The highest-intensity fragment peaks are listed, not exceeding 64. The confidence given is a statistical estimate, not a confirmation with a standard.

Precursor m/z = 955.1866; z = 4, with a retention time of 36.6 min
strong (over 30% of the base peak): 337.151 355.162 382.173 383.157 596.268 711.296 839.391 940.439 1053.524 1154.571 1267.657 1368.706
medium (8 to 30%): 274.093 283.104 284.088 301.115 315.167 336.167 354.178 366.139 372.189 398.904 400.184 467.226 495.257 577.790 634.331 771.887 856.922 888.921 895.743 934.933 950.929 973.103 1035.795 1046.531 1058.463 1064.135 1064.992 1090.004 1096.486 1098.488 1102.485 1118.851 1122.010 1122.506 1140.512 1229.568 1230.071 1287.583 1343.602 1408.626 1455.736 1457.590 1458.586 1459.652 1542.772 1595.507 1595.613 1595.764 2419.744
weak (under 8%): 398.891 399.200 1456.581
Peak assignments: nothing assigned
Sequences that fit: no peptide assigned
Precursor neutral mass: 3816.717 Da

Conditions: The sample originates from Homo sapiens. The study examines how the DNA double strand break inducer etoposide changes phosphorylation of the NF-kB subunit RelA and its binding partners over time in U2OS cells. HA-RelA was immunoprecipitated from cells treated with etoposide for 30, 60 or 120 min or with DMSO vehicle, with three biological replicates each. Phosphopeptides were then quantified label-free. Conditions of this sample: strain: U2OS; material: cells; genotype: stable HA-RelA expression; treatment: etoposide; dose: 50 µM; time: 120 min; medium: DMEM with 10% FBS; extract: anti-HA RelA immunoprecipitation, TiO2 phosphopeptide enrichment. Cleavage enzyme: trypsin. Fragment spectra were generated by HCD and measured on Q Exactive HF.